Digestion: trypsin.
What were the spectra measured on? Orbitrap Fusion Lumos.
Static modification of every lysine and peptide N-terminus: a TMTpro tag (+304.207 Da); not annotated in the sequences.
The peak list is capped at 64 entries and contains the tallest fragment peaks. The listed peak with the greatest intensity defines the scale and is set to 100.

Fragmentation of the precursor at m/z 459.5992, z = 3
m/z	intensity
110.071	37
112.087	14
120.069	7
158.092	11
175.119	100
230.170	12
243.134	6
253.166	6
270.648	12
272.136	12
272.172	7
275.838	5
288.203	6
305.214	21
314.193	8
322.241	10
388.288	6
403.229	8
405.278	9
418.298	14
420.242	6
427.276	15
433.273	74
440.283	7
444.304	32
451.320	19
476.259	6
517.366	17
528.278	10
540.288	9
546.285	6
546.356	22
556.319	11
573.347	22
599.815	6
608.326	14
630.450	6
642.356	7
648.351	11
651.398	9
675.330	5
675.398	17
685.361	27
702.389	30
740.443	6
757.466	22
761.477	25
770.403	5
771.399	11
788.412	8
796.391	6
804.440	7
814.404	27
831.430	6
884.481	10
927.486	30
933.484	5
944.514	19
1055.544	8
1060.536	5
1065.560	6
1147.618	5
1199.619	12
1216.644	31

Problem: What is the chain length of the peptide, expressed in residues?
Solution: It has 8 residues.

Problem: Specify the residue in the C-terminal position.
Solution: R = arginine.

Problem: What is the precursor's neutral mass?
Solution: Result 1375.776 Da; calc: (m/z − 1.00728) × 3.

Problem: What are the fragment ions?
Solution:
| m/z | ion |
|---|---|
| 112.087 | immonium R-NH3 |
| 158.092 | y1-NH3 |
| 175.119 | y1 |
| 243.134 | internal LE |
| 305.214 | cleaved tag |
| 314.193 | y2-NH3 |
| 405.278 | a1 |
| 427.276 | y3-NH3 |
| 433.273 | b1 |
| 444.304 | y3 |
| 528.278 | internal EELR |
| 546.356 | b2 |
| 556.319 | y4-NH3 |
| 573.347 | y4 |
| 675.398 | b3 |
| 685.361 | y5-NH3 |
| 702.389 | y5 |
| 804.440 | b4 |
| 814.404 | y6-NH3 |
| 831.430 | y6 |
| 927.486 | y7-NH3 |
| 933.484 | b5 |
| 944.514 | y7 |

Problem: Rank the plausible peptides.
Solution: QLEEELRR, 0.99

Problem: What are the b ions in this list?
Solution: b1, b2, b3, b4 and b5.

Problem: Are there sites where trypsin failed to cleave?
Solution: 1, on the C-terminal side of R7.

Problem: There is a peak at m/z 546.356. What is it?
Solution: The peak at m/z 546.356 is assigned to b2, which represents the first 2 residues (QL), charge 1+.